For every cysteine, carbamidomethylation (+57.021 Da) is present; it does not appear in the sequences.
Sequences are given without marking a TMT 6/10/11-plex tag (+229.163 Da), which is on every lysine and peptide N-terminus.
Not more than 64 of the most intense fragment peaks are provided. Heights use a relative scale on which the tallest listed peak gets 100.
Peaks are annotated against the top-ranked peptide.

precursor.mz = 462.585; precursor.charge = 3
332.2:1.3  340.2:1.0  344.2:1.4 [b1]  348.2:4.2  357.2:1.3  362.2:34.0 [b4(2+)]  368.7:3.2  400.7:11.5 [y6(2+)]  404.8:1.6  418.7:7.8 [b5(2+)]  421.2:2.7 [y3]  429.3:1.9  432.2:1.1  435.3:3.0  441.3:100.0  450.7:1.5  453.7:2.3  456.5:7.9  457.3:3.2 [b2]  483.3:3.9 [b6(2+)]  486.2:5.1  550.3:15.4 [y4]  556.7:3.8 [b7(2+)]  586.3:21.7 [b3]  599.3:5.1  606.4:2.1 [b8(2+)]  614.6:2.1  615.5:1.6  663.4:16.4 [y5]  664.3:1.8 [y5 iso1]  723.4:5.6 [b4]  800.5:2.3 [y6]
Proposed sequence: NLEHLEM[+15.9949]VR 99%
Modifications: oxidation on M7
Monoisotopic mass: 1384.7336 Da
Explained intensity: 48%
Backbone bonds with an ion: 8 of 8
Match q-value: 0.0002
Taxon: Homo sapiens
Residues the ladder does not order: none

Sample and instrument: The sample analysed here came from Homo sapiens. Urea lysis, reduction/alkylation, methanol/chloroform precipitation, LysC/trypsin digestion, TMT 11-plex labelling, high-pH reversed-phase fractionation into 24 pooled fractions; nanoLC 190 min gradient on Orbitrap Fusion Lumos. The sample: run type: fraction series; strain: Jurkat; material: cells; health: T-cell acute lymphoblastic leukemia cell line; time: 4 hours; tmt channels: vehicle (DMSO) x3, ALV1 1 µM, ALV2 1 µM; fraction: 4. Enzyme: trypsin. Instrument = Orbitrap Fusion Lumos; fragmentation = CID. Expect fragment mass errors of up to 0.5 m/z.